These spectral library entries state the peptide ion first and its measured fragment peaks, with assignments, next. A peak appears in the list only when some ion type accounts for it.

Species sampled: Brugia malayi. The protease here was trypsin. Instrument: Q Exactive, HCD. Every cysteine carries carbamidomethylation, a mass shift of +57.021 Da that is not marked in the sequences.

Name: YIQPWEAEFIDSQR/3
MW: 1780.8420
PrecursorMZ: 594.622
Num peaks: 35
101.071 167 immonium Q
102.055 257 immonium E
112.087 47 immonium R-NH3
120.081 999 immonium F
136.075 448 immonium Y
158.092 79 y1-NH3
159.091 272 immonium W
173.092 78 internal EA-CO
175.119 318 y1
183.076 48 internal EA-H2O
201.087 89 internal EA
201.123 139 internal ID-CO
216.097 63 internal SQ
229.118 57 internal ID
249.159 270 a2
256.144 196 internal PW-CO
277.153 71 b2
284.138 243 internal PW
286.151 72 y2-NH3
301.149 65 y5-NH3++
316.128 72 internal WE
390.208 451 y3
395.171 58 internal PWE-H2O
405.213 94 b3
413.180 153 internal PWE
484.219 83 internal PWEA
488.210 55 y4-NH3
505.235 678 y4
613.259 67 internal PWEAE
618.319 330 y5
765.387 316 y6
817.385 75 b6
894.430 88 y7
965.467 62 y8
1017.469 59 b8
ID confidence: secure

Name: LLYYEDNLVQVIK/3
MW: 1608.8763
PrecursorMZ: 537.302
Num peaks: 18
102.055 51 immonium E
129.102 257 y1-H2O
130.086 229 y1-NH3
136.075 999 immonium Y
147.112 397 y1
199.180 332 a2
227.175 165 b2
242.186 46 y2-H2O
260.196 310 y2
327.201 126 internal NLV
341.217 66 internal LVQ
359.264 81 y3
390.237 75 b3
469.312 66 y4-H2O
470.299 70 y4-NH3
487.322 190 y4
586.390 332 y5
699.473 62 y6
ID confidence: secure

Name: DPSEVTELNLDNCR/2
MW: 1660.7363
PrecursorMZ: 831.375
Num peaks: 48
102.055 113 immonium E
112.087 78 immonium R-NH3
133.043 87 immonium C(cam)
158.092 108 y1-NH3
175.119 334 y1
183.113 211 internal VT-H2O
185.092 837 a2
189.087 105 internal SE-CO
195.076 249 b2-H2O
199.071 116 internal SE-H2O
200.139 75 internal LN-CO
201.123 141 internal VT
203.102 100 internal TE-CO
213.087 493 b2
217.082 249 internal SE
228.134 145 internal LN
231.097 198 internal TE
282.108 872 b3-H2O
296.123 189 internal PSE-H2O
300.118 413 b3
314.134 227 internal PSE
316.150 79 internal SEV
318.122 128 y2-NH3
335.149 137 y2
401.166 87 a4
411.150 554 b4-H2O
413.202 135 internal PSEV
429.161 590 b4
432.165 146 y3-NH3
449.192 628 y3
500.234 136 a5
510.218 81 b5-H2O
528.229 533 b5
564.219 363 y4
611.266 94 b6-H2O
629.277 139 b6
677.302 258 y5
740.308 126 b7-H2O
758.319 168 b7
791.346 612 y6
822.365 110 precursor-H2O++
822.866 162 precursor-NH3++
871.402 170 b8
904.429 653 y7
1033.471 384 y8
1134.519 999 y9
1233.587 426 y10
1362.635 83 y11
ID confidence: secure

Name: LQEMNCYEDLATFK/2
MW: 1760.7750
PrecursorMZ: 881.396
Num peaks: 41
101.071 84 immonium Q
102.055 100 immonium E
104.053 159 immonium M
120.081 481 immonium F
129.102 311 y1-H2O
130.086 253 y1-NH3
133.043 145 immonium C(cam)
136.076 396 immonium Y
147.113 332 y1
157.133 80 internal LA-CO
185.129 91 internal LA
201.123 123 internal DL-CO
225.123 410 b2-NH3
229.118 102 internal DL
230.113 80 internal QE-CO
240.098 102 internal QE-H2O
242.150 999 b2
246.090 98 internal MN
258.108 202 internal QE
275.081 191 internal NC
294.181 359 y2
296.106 215 internal CY-CO
324.101 84 internal CY
354.165 76 b3-NH3
371.192 510 b3
395.228 378 y3
408.139 141 internal YED
448.254 93 y4-H2O
466.266 289 y4
568.170 96 internal CYED
579.350 169 y5
616.275 81 b5
694.376 133 y6
815.846 82 y13-H2O++
823.419 210 y7
872.884 127 precursor-NH3++
986.482 262 y8
1146.513 200 y9
1260.556 301 y10
1391.595 211 y11
1520.639 421 y12
ID confidence: secure

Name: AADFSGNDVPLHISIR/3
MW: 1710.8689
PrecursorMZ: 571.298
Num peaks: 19
110.071 310 immonium H
115.087 223 a2
120.081 999 immonium F
143.081 177 b2
158.092 47 y1-NH3
175.119 171 y1
258.108 166 b3
287.098 69 internal GND
313.190 60 y5++
348.202 60 internal PLH
374.129 67 internal SGND
375.233 75 y3
488.315 57 y4
610.839 59 y11++
625.376 88 y5
654.355 86 y12++
785.403 71 y14++
835.512 371 y7
934.577 53 y8
ID confidence: secure

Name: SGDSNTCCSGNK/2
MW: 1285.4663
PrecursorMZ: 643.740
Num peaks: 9
129.102 843 y1-H2O
130.086 551 y1-NH3
133.043 358 immonium C(cam)
145.060 999 b2
405.207 411 y4
565.238 374 y5
600.228 418 y11++
725.270 486 y6
826.320 649 y7
ID confidence: secure